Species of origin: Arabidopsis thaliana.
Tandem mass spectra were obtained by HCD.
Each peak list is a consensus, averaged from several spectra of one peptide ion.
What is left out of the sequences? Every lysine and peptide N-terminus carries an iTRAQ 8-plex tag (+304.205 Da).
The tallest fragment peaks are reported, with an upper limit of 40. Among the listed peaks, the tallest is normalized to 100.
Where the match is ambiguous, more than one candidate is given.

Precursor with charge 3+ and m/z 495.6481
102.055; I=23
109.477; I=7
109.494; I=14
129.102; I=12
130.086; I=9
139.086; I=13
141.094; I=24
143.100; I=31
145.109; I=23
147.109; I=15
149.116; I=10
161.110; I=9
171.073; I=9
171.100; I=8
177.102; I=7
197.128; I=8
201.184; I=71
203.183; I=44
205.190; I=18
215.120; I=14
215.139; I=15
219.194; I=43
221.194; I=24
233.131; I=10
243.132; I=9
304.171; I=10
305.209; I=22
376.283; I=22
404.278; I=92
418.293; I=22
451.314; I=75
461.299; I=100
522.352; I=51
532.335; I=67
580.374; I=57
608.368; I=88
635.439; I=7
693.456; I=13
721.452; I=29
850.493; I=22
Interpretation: VGFLEIAK [high, 99%]
Calculated monoisotopic mass: 1483.9224 Da | Intensity explained: 55% | Bonds covered: 7 of 7
Fragment annotation:
102.055; I=23 [imm(E)]
109.477; I=7 [none]
109.494; I=14 [none]
129.102; I=12 [none]
130.086; I=9 [none]
139.086; I=13 [none]
141.094; I=24 [none]
143.100; I=31 [none]
145.109; I=23 [none]
147.109; I=15 [none]
149.116; I=10 [none]
161.110; I=9 [none]
171.073; I=9 [none]
171.100; I=8 [none]
177.102; I=7 [none]
197.128; I=8 [none]
201.184; I=71 [none]
203.183; I=44 [none]
205.190; I=18 [none]
215.120; I=14 [none]
215.139; I=15 [internal-LE-28]
219.194; I=43 [none]
221.194; I=24 [none]
233.131; I=10 [none]
243.132; I=9 [internal-LE]
304.171; I=10 [none]
305.209; I=22 [tag ion]
376.283; I=22 [a1]
404.278; I=92 [b1]
418.293; I=22 [none]
451.314; I=75 [y1]
461.299; I=100 [b2]
522.352; I=51 [y2]
532.335; I=67 [none]
580.374; I=57 [a3]
608.368; I=88 [b3]
635.439; I=7 [y3]
693.456; I=13 [a4]
721.452; I=29 [b4]
850.493; I=22 [b5]